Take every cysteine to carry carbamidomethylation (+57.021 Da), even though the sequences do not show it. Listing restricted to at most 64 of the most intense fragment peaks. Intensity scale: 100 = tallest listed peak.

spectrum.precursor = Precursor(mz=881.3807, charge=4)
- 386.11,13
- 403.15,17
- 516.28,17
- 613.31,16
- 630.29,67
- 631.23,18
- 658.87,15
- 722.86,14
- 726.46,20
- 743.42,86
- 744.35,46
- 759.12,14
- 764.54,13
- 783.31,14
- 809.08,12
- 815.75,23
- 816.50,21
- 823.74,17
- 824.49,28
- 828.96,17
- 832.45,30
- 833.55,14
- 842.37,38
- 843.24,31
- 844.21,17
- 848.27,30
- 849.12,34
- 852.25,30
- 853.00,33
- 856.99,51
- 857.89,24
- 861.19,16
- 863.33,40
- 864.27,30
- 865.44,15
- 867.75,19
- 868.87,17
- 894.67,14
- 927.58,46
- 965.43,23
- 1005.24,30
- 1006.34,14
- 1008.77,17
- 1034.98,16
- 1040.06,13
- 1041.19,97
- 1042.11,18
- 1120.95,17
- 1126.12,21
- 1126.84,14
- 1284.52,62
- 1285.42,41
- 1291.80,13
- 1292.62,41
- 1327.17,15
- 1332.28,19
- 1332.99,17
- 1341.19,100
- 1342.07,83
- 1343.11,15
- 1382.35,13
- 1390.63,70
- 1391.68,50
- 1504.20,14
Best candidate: KSPDLGEYDPLTQADS(ph)DES(ph)EDDLVLNLQQK
Chance of being right: 55%
Alternatives: KS(ph)PDLGEYDPLTQADSDES(ph)EDDLVLNLQQK (15%); KS(ph)PDLGEYDPLTQADS(ph)DESEDDLVLNLQQK (5%)
Observed mass: 3521.494 Da
Ions assigned for the first candidate:
386.11,y3-NH3
403.15,y3
516.28,y4
613.31,y5-NH3
630.29,y5
631.23,y5 iso1
658.87,b12 2+
722.86,b13 2+
743.42,y6
744.35,y6 iso1
815.75,b15 2+
824.49,y7-H2O
842.37,y7
856.99,prec-H3PO4 4+
863.33,y14 2+
1005.24,b9
1006.34,b9 iso1
1040.06,y17 2+
1284.52,b22 2+
1291.80,b23-H3PO4 2+
1341.19,b23 2+
1390.63,b24 2+
1504.20,b26 2+

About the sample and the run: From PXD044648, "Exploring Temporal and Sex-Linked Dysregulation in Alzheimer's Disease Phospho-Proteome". Species sampled: Mus musculus. The peptides result from digestion with trypsin. Mass spectrometer: LTQ Orbitrap Elite. Fragmentation method: CID. Fragment tolerance: 0.5 m/z.